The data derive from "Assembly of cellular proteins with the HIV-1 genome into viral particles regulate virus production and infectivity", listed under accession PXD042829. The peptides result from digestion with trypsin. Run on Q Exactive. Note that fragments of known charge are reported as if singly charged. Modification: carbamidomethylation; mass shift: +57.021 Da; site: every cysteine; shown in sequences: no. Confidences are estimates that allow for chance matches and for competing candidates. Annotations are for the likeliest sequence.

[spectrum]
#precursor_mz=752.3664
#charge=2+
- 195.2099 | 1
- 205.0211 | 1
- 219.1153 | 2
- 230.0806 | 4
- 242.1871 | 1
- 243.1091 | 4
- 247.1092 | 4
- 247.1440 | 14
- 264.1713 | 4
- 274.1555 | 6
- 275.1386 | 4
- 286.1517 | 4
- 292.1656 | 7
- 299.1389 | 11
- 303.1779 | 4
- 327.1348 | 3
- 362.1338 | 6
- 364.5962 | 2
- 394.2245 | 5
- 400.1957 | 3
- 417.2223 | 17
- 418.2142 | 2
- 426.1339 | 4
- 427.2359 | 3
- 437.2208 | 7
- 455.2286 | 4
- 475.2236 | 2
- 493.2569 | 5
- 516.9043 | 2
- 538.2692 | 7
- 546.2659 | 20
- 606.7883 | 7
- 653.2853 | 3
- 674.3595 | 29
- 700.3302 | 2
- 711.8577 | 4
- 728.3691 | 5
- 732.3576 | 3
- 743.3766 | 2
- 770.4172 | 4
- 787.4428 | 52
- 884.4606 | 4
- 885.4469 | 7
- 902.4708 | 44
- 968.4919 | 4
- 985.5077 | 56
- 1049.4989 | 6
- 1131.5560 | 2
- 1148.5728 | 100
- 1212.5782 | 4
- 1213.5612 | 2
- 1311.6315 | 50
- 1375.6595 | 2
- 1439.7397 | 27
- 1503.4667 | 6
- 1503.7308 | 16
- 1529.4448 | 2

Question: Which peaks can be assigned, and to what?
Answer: 303.1779 y2 +QR, 417.2223 y3 +N, 546.2659 y4 +E, 674.3595 y5 +K, 787.4428 y6 +L, 394.2245 y6 2+, 902.4708 y7 +D, 1049.4989 y8 +M[+15.9949], 1212.5782 y9 +Y, 606.7883 y9 2+, 292.1656 b2 +KY, 455.2286 b3 +Y, 286.1517 y2-NH3, 400.1957 y3-NH3, 770.4172 y6-NH3, 884.4606 y7-H2O, 885.4469 y7-NH3, 985.5077 y8-CH4SO, 1148.5728 y9-CH4SO, 1311.6315 y10-CH4SO, 274.1555 b2-H2O, 275.1386 b2-NH3, 437.2208 b3-H2O, 538.2692 b4-CH4SO, 264.1713 a2, 427.2359 a3, 1503.7308 prec, 242.1871 internal LK, 243.1091 internal NQ, 299.1389 internal YY-CO, 327.1348 internal YY, 426.1339 internal YM[+15.9949]D

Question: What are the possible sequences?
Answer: KYYM[+15.9949]DLKENQR (prob. 0.99)